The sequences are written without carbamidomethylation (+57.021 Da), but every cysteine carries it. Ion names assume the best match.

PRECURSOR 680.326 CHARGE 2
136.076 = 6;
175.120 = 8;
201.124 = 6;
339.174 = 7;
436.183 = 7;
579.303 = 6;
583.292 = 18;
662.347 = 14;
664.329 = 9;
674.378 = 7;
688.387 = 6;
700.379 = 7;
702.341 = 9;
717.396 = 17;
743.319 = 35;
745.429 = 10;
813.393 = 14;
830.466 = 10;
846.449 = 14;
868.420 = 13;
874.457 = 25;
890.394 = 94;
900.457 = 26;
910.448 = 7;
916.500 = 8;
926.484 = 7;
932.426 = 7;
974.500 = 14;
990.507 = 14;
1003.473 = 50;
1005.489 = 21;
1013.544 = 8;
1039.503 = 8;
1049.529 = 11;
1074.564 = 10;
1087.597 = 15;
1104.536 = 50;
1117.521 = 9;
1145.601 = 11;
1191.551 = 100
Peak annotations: y4 583.292; y5 743.319; y6 890.394; y7 1003.473; y8 1104.536; y9 1191.551; Y immonium 136.076
Proposed sequence: APSTLFCCLYK
Confidence: 99%
Modified residues: only the fixed ones
Monoisotopic mass: 1358.6363 Da
Intensity explained: 49%
Backbone bonds with an ion: 6 of 10
Neutral mass: 1358.637 Da

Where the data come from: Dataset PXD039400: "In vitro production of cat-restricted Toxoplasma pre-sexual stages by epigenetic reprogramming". Organisms in this study: Homo sapiens and Toxoplasma gondii RH. Proteins were subjected to digestion with trypsin. Recorded on Q Exactive HF.